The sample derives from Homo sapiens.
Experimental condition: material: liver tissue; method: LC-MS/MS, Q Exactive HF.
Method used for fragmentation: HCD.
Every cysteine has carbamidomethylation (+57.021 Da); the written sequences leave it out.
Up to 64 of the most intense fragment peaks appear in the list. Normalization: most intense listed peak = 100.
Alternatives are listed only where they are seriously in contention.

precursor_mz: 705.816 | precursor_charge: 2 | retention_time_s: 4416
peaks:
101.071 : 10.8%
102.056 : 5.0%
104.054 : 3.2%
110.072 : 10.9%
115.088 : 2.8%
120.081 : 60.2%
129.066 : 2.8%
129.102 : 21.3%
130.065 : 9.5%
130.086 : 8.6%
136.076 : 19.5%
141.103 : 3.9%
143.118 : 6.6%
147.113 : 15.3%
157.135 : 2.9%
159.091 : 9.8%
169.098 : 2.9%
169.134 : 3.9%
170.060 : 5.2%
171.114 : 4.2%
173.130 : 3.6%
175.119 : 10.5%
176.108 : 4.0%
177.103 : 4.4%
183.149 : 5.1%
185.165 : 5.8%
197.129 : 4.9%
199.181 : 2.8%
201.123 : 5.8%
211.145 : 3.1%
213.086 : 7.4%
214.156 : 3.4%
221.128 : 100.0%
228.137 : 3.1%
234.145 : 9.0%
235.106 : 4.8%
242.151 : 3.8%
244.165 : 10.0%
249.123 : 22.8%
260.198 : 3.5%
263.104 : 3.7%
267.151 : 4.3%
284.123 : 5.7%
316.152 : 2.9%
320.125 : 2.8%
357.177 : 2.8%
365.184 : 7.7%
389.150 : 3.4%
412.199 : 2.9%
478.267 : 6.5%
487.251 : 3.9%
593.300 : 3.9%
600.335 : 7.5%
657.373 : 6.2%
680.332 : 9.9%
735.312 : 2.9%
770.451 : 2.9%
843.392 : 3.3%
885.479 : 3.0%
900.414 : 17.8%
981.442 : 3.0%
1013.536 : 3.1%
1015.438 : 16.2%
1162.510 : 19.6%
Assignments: a2 (221.128), Imm-F (120.081), b2 (249.123), y1-H2O (129.102), y10 (1162.510), Imm-Y (136.076), y8 (900.414), y9 (1015.438), y1 (147.113), y6 (680.332), y2 (234.145), y1-NH3 (130.086), y3 (365.184), y4 (478.267), FN(deam)-CO internal (235.106), y5 (593.300), FN(deam) internal (263.104), y7 (843.392), Imm-M (104.054), SDL internal (316.152), FN(deam)G internal (320.125)
Interpretation: TFFN(deam)GYSDLMSK [99%]
Chemical formula: C64H91N13O21S
Share of listed intensity explained: 63%
Bond coverage: 10 of 11
Protein: Microsomal triglyceride transfer protein large subunit (MTTP, P55157)
Organism: Homo sapiens